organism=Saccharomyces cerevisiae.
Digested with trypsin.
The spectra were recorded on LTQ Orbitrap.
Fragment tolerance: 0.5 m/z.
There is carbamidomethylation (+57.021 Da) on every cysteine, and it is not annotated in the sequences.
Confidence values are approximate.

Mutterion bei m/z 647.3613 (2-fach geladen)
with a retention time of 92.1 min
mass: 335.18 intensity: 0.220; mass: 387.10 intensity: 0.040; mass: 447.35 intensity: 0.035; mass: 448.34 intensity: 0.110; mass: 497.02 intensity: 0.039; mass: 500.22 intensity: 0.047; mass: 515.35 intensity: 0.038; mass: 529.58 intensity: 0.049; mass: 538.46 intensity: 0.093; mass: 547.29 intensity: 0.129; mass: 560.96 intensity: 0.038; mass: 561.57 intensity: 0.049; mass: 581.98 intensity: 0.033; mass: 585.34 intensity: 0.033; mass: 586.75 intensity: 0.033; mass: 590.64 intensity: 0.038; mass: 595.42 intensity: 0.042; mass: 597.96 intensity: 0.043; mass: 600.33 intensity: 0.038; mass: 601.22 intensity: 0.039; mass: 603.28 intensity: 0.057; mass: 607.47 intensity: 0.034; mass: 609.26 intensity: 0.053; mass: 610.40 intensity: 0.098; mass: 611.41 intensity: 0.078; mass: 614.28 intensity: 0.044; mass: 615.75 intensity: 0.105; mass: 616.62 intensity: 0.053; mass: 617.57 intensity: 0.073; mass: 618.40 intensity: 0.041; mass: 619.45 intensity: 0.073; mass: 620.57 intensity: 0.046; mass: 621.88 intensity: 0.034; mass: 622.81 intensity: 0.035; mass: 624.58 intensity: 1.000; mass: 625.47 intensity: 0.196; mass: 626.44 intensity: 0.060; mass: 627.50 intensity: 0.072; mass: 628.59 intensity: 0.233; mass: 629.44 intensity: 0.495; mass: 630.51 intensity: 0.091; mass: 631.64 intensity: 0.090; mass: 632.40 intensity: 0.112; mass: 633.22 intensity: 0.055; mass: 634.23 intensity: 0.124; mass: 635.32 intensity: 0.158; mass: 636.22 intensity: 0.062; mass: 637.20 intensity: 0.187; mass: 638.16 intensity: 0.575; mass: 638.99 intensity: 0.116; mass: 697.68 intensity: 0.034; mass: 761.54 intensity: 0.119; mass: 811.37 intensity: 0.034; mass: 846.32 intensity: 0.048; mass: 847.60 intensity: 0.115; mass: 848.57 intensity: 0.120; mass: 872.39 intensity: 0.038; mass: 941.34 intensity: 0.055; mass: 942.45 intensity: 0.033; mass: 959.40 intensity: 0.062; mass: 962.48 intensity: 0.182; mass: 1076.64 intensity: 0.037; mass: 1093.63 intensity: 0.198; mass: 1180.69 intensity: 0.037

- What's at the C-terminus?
  K, that is, lysine.

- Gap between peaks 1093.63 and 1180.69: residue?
  The separation is 87.06, consistent with serine (S) at residue mass 87.03.

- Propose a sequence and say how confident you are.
  LSMNSLSLITSK [very high, 99%]

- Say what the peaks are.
  y_3 335.18, y_4 448.34, b_5-H2O 515.35, y_10-H2O^2 538.46, y_10^2 547.29, precursor-H2O^2 638.16, y_7 761.54, y_8 848.57, y_9 962.48, y_10-NH3 1076.64, y_10 1093.63, y_11 1180.69

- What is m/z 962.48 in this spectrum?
  m/z 962.48 is y_9: the last 9 residues (NSLSLITSK), charge 1+.